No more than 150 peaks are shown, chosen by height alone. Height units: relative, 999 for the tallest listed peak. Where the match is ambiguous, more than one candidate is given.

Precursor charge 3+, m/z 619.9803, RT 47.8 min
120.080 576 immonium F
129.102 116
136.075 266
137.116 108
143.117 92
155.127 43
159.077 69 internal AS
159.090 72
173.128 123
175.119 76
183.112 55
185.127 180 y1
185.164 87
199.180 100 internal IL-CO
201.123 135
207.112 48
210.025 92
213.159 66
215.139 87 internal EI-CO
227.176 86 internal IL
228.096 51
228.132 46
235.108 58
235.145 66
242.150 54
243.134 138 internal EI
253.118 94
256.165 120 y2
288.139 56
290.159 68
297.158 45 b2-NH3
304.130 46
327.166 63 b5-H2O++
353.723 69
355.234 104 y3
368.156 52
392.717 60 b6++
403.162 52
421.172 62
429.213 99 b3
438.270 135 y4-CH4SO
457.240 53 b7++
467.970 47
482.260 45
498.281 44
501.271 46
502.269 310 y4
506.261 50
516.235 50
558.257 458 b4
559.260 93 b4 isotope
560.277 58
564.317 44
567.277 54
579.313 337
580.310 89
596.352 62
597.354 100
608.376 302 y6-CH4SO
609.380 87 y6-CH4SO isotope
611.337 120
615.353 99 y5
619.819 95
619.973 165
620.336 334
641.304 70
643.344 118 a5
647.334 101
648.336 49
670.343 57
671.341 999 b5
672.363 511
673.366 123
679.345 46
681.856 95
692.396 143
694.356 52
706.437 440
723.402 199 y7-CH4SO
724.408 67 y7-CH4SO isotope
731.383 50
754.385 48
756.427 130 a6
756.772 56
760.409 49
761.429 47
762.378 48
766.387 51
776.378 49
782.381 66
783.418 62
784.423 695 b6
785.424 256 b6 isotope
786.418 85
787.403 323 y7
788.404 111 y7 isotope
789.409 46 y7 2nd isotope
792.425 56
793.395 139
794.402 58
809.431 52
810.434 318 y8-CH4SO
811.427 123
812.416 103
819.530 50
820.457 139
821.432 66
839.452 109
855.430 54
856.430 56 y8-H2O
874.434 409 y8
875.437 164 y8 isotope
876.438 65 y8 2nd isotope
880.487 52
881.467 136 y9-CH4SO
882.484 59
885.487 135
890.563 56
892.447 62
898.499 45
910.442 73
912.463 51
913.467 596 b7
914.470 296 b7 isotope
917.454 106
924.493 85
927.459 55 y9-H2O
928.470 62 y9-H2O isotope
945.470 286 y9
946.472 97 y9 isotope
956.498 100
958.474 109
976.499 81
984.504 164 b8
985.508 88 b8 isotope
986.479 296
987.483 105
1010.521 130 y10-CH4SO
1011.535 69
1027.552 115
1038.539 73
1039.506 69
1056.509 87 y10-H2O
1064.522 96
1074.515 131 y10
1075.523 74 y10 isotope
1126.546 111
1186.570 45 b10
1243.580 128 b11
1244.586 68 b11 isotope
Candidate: R[Label:13C(6)15N(4)]FDEILEASDGIM[Oxidation]VAR[Label:13C(6)15N(4)] - 99%
Calculated mass: 1856.9205 Da | Precursor error: -0.8 ppm | Explained intensity: 52% | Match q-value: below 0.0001 | Taxon: Homo sapiens | Stretches of unproven order: R1-D3

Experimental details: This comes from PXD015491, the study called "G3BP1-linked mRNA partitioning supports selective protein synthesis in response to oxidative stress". The sample derives from Homo sapiens. The study asks how the stress granule nucleator G3BP1 partitions mRNAs and proteins under arsenite-induced oxidative stress in prostate cancer PC-3 cells. For proteomics, APEX proximity labelling compared heavy SILAC cells expressing APEX-G3BP1 with light SILAC cells expressing empty APEX vector, with or without arsenite. Biotinylated proteins were pulled down with streptavidin and the light and heavy samples were mixed per run. Cleavage enzyme: trypsin. Acquired on Orbitrap Fusion Lumos with HCD.